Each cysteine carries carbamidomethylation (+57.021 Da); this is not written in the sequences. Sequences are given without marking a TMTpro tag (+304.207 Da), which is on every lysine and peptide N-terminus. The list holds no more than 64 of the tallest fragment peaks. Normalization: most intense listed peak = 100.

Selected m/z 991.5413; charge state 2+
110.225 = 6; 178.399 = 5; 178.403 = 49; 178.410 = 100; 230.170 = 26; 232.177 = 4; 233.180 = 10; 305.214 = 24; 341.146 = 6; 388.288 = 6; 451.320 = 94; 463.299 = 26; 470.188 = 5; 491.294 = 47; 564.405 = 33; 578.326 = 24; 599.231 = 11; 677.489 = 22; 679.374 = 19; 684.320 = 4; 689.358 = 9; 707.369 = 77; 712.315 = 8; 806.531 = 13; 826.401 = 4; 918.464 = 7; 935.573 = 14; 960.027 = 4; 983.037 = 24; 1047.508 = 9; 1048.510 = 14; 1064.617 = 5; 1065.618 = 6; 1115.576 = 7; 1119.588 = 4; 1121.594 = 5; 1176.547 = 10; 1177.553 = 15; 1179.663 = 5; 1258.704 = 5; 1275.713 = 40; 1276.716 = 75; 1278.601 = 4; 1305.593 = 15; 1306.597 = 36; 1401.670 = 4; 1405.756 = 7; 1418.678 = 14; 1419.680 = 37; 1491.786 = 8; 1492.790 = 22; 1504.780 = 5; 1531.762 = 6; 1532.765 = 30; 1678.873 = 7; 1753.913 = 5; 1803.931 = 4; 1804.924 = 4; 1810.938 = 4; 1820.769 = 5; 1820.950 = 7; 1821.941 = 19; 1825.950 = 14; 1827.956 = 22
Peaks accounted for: 451.320 is y(1) | 564.405 is y(2) | 677.489 is y(3) | 806.531 is y(4) | 935.573 is y(5) | 1064.617 is y(6) | 1275.713 is y(8) | 1491.786 is y(10) | 491.294 is b(1) | 578.326 is b(2) | 707.369 is b(3) | 918.464 is b(5) | 1047.508 is b(6) | 1176.547 is b(7) | 1305.593 is b(8) | 1418.678 is b(9) | 1531.762 is b(10) | 689.358 is b(3)-18 | 463.299 is a(1) | 679.374 is a(3) | 341.146 is int(EPN) | 470.188 is int(EPNE) | 599.231 is int(PNEEE) | 712.315 is int(PNEEEL) | 305.214 is cleaved tag | 1065.618 is y(6) 13C
Match: WSEPNEEELIK
Estimated confidence: 99%
Could also be: none in contention
Mods: only the fixed ones
Theoretical neutral mass: 1981.0654 Da
Mass error: +1.4 ppm
Share of listed intensity explained: 48%
Bonds covered: 9 of 10
Protein's organism: Homo sapiens
Precursor neutral mass: 1981.068 Da
Order not shown by the fragments: P4-N5

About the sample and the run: Taxonomy: Homo sapiens. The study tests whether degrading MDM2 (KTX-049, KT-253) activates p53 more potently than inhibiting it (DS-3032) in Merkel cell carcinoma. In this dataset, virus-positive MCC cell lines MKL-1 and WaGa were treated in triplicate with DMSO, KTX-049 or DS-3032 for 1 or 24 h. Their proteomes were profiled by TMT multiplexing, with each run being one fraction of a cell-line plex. The peptides come from proteins digested with trypsin. Spectra were acquired by HCD fragmentation; the instrument was Orbitrap Fusion Lumos.